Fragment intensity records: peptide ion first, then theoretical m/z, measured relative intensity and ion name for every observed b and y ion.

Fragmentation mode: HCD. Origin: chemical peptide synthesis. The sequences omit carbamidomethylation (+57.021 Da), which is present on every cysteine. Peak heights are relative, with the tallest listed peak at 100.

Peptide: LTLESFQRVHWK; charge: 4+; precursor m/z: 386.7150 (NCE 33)
* 147.113,84 <y1>
* 215.139,93 <b2>
* 333.192,100 <y2>
* 334.187,17 <y7^3>
* 427.243,13 <y6^2>
* 470.251,20 <y3>
* 500.777,21 <y7^2>
* 544.293,68 <y8^2>
* 544.298,68 <b5>
* 569.319,8 <y4>
* 608.815,90 <y9^2>
* 665.357,16 <y10^2>
* 725.421,13 <y5>
* 819.425,5 <b7>
* 853.479,12 <y6>
* 1000.548,6 <y7>
* 1087.580,9 <y8>

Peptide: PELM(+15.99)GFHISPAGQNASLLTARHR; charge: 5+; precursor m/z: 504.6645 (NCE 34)
* 175.119,60 <y1>
* 227.103,21 <b2>
* 312.178,16 <y2>
* 320.686,6 <y5^2>
* 340.187,6 <b3>
* 377.228,20 <y6^2>
* 414.689,23 <b7^2>
* 433.770,25 <y7^2>
* 468.279,7 <y3>
* 471.231,11 <b8^2>
* 477.286,100 <y8^2>
* 512.804,50 <y9^2>
* 514.747,89 <b9^2>
* 563.273,11 <b10^2>
* 569.826,72 <y10^2>
* 598.792,19 <b11^2>
* 627.303,11 <b12^2>
* 640.364,8 <y5>
* 662.366,14 <y12^2>
* 691.332,12 <b13^2>
* 748.354,7 <b14^2>
* 828.371,9 <b7>
* 1028.487,10 <b9>

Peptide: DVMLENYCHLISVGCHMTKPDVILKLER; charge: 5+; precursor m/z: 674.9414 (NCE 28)
* 175.119,51 <y1>
* 215.103,100 <b2>
* 346.143,42 <b3>
* 417.246,27 <y3>
* 435.792,38 <y7^2>
* 527.304,40 <y13^3>
* 541.832,28 <y9^2>
* 545.341,36 <y4>
* 599.655,19 <y15^3>
* 658.425,52 <y5>
* 661.689,34 <y17^3>
* 721.924,24 <y12^2>
* 782.764,15 <y20^3>
* 890.462,21 <y22^3>
* 898.979,45 <y15^2>
* 971.491,28 <y24^3>
* 992.029,39 <y17^2>
* 1048.571,30 <y18^2>
* 1082.657,32 <y9>

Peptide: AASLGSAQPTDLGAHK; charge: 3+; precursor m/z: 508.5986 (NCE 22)
* 143.081,22 <b2>
* 147.113,2 <y1>
* 230.114,13 <b3>
* 284.172,1 <y2>
* 343.198,5 <b4>
* 400.219,2 <b5>
* 412.230,2 <y4>
* 419.725,12 <y8^2>
* 483.754,2 <y9^2>
* 519.272,5 <y10^2>
* 525.314,2 <y5>
* 558.288,1 <b7>
* 562.788,11 <y11^2>
* 591.299,100 <y12^2>
* 640.341,3 <y6>
* 647.841,22 <y13^2>
* 686.347,2 <b8>
* 691.357,72 <y14^2>
* 726.876,4 <y15^2>
* 838.442,24 <y8>

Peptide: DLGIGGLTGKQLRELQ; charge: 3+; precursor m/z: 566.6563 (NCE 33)
* 147.076,7 <y1>
* 229.118,27 <b2>
* 260.160,2 <y2>
* 286.140,30 <b3>
* 389.203,1 <y3>
* 399.224,2 <b4>
* 457.775,2 <y7^2>
* 486.285,3 <y8^2>
* 520.790,2 <b11^2>
* 536.809,11 <y9^2>
* 545.304,6 <y4>
* 577.332,7 <b12^2>
* 593.351,3 <y10^2>
* 621.862,11 <y11^2>
* 650.373,83 <y12^2>
* 658.388,8 <y5>
* 706.915,16 <y13^2>
* 727.398,4 <b8>
* 735.425,100 <y14^2>
* 786.447,13 <y6>
* 914.542,4 <y7>
* 971.563,15 <y8>
* 1072.611,14 <y9>
* 1153.658,1 <b12>
* 1242.716,1 <y11>
* 1299.738,3 <y12>

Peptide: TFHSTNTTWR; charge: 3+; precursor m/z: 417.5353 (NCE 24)
* 175.119,14 <y1>
* 181.103,2 <y2^2>
* 231.627,6 <y3^2>
* 237.111,1 <b4^2>
* 249.123,7 <b2>
* 282.150,6 <y4^2>
* 287.635,1 <b5^2>
* 339.172,1 <y5^2>
* 344.656,6 <b6^2>
* 361.198,100 <y2>
* 386.182,21 <b3>
* 395.180,6 <b7^2>
* 445.704,1 <b8^2>
* 462.246,78 <y3>
* 473.214,6 <b4>
* 501.741,5 <y8^2>
* 563.294,36 <y4>
* 574.262,6 <b5>
* 575.275,6 <y9^2>
* 677.337,6 <y5>
* 688.305,16 <b6>
* 778.384,1 <y6>
* 789.353,4 <b7>
* 865.416,2 <y7>
* 890.400,1 <b8>

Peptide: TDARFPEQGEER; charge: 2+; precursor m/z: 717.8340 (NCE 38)
* 175.119,29 <y1>
* 217.082,14 <b2>
* 288.119,4 <b3>
* 304.162,33 <y2>
* 374.167,1 <y6^2>
* 422.693,6 <y7^2>
* 433.204,1 <y3>
* 444.220,10 <b4>
* 490.226,6 <y4>
* 496.228,4 <y8^2>
* 566.257,1 <b10^2>
* 574.278,3 <y9^2>
* 591.289,3 <b5>
* 609.797,100 <y10^2>
* 618.284,13 <y5>
* 667.310,2 <y11^2>
* 747.327,6 <y6>
* 817.384,6 <b7>
* 844.380,44 <y7>
* 945.442,1 <b8>
* 991.448,20 <y8>
* 1002.464,3 <b9>
* 1131.506,7 <b10>
* 1260.549,1 <b11>

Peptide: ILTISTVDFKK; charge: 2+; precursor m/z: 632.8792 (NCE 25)
* 147.113,6 <y1>
* 227.175,48 <b2>
* 275.208,4 <y2>
* 328.223,26 <b3>
* 422.276,10 <y3>
* 441.307,3 <b4>
* 469.271,5 <y8^2>
* 519.795,54 <y9^2>
* 537.303,5 <y4>
* 576.337,26 <y10^2>
* 636.372,5 <y5>
* 737.419,14 <y6>
* 824.451,63 <y7>
* 843.482,1 <b8>
* 937.535,29 <y8>
* 1038.583,100 <y9>
* 1151.667,8 <y10>

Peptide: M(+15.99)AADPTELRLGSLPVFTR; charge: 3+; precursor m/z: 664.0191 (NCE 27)
* 175.119,5 <y1>
* 219.080,21 <b2>
* 290.117,12 <b3>
* 310.182,2 <y5^2>
* 405.144,15 <b4>
* 501.240,2 <b9^2>
* 619.356,5 <y5>
* 629.885,9 <y11^2>
* 694.406,2 <y12^2>
* 744.930,4 <y13^2>
* 793.457,100 <y14^2>
* 850.970,52 <y15^2>
* 886.489,36 <y16^2>
* 922.007,13 <y17^2>

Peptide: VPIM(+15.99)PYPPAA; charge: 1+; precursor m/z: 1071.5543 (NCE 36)
* 161.092,1 <y2>
* 197.128,14 <b2>
* 258.145,32 <y3>
* 310.213,10 <b3>
* 355.198,100 <y4>
* 457.248,27 <b4>
* 554.301,10 <b5>
* 615.314,1 <y6>
* 717.364,3 <b6>

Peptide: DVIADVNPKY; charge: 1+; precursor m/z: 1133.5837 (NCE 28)
* 215.103,16 <b2>
* 310.176,28 <y2>
* 328.187,39 <b3>
* 399.224,18 <b4>
* 407.229,100 <y3>
* 514.251,58 <b5>
* 521.272,78 <y4>
* 613.319,47 <b6>
* 620.340,40 <y5>
* 727.362,22 <b7>
* 735.367,21 <y6>
* 806.404,31 <y7>
* 919.488,12 <y8>
* 1018.557,11 <y9>

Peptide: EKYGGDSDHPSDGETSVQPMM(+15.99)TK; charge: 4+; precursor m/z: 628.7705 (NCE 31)
* 147.113,3 <y1>
* 211.108,2 <b3^2>
* 248.160,4 <y2>
* 258.145,4 <b2>
* 312.148,16 <y5^2>
* 395.196,7 <y3>
* 421.208,4 <b3>
* 492.195,2 <b14^3>
* 495.202,2 <b9^2>
* 526.236,5 <y4>
* 584.273,2 <y10^2>
* 623.289,100 <y5>
* 644.757,3 <b12^2>
* 673.268,10 <b13^2>
* 737.789,18 <b14^2>
* 751.348,11 <y6>
* 788.313,9 <b15^2>
* 789.323,3 <b22^3>
* 831.829,18 <b16^2>
* 881.364,4 <b17^2>
* 989.396,6 <b9>
* 989.412,6 <y18^2>

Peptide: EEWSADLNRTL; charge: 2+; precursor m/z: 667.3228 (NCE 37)
* 132.102,36 <y1>
* 233.150,43 <y2>
* 259.092,15 <b2>
* 389.251,10 <y3>
* 503.294,27 <y4>
* 616.378,58 <y5>
* 731.405,44 <y6>
* 802.442,54 <y7>
* 889.474,100 <y8>
* 1075.553,24 <y9>

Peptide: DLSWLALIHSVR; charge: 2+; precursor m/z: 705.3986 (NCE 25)
* 175.119,7 <y1>
* 229.118,14 <b2>
* 274.187,4 <y2>
* 316.150,18 <b3>
* 361.219,20 <y3>
* 398.245,4 <y7^2>
* 454.787,7 <y8^2>
* 498.278,44 <y4>
* 502.230,15 <b4>
* 547.827,31 <y9^2>
* 591.343,69 <y10^2>
* 611.362,38 <y5>
* 615.314,15 <b5>
* 647.885,16 <y11^2>
* 686.351,20 <b6>
* 724.446,47 <y6>
* 795.484,100 <y7>
* 799.435,16 <b7>
* 908.568,63 <y8>
* 912.519,7 <b8>
* 1049.578,10 <b9>
* 1094.647,15 <y9>
* 1136.610,1 <b10>
* 1181.679,17 <y10>
* 1235.678,3 <b11>